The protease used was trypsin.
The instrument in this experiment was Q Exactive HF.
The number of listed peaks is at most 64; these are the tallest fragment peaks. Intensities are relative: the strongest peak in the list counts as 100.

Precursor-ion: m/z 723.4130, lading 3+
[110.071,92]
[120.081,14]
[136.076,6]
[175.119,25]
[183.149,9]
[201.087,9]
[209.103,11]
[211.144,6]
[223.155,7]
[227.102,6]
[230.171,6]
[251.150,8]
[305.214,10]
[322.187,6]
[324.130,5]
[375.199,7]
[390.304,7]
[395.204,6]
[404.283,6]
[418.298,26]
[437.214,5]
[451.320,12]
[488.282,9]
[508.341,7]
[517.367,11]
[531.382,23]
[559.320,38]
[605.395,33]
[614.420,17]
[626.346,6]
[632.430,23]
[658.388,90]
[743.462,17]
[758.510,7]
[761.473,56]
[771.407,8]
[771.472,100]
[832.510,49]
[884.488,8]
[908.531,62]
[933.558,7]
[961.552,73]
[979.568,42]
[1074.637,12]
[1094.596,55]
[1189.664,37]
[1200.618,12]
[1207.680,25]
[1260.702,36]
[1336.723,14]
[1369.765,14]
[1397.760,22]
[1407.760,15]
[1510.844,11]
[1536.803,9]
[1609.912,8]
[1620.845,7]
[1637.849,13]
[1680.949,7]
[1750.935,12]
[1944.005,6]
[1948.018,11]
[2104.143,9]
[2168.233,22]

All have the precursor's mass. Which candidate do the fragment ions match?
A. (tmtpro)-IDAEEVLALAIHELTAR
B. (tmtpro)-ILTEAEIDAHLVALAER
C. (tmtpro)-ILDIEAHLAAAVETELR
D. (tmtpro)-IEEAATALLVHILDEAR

Choose B, (tmtpro)-ILTEAEIDAHLVALAER. b and y ion matches: 3 for A, 28 for B, 5 for C and 4 for D.

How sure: near certain
Explained peaks:
110.071	imm H
175.119	y1
201.087	internal EA
209.103	internal AH
223.155	internal HL-CO
251.150	internal HL
305.214	whole tag
322.187	internal AHL
324.130	internal DAH
375.199	y3
390.304	a1
418.298	b1
437.214	internal IDAH
488.282	y4
531.382	b2
559.320	y5
614.420	b3-H2O
632.430	b3
658.388	y6
743.462	b4-H2O
761.473	b4
771.472	y7
832.510	b5
908.531	y8
933.558	a6
961.552	b6
979.568	y9
1074.637	b7
1094.596	y10
1189.664	b8
1207.680	y11
1260.702	b9
1336.723	y12
1369.765	a10
1397.760	b10
1407.760	y13
1510.844	b11
1536.803	y14
1609.912	b12
1637.849	y15
1680.949	b13
1750.935	y16
2168.233	p